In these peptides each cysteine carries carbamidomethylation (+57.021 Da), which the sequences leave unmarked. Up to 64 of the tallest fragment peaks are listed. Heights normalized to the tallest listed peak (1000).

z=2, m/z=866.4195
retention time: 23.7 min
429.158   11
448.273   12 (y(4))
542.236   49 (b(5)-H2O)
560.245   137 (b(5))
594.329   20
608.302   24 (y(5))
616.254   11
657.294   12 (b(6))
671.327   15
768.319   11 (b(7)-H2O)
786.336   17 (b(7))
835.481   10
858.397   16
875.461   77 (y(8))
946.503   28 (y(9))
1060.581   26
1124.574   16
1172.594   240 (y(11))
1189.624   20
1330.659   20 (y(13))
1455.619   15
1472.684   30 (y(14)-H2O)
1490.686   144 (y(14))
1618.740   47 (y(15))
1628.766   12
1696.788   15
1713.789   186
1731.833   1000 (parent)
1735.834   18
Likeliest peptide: LQCGTPEAPAVCLTSK
Conf.: 99%
Formula: C72H122N20O25S2
Theoretical neutral mass: 1730.8331 Da
Precursor mass error: -5.0 ppm
Explained intensity: 83%
Bond coverage: 9 of 15
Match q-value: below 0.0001
Protein: Carboxylic ester hydrolase (PDIGIT_LOCUS4806, A0A9W4XHF3)
Measured neutral mass: 1730.824 Da
Order not fixed by the main ion series: G4-T5, P9-V11, L13-K16

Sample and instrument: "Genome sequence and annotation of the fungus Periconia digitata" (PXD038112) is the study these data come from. The sample was taken from Periconia digitata. Recorded for this sample: strain: Y3 (CNCM I-4278); material: mycelium. Enzyme: trypsin. Acquisition was done on timsTOF Pro.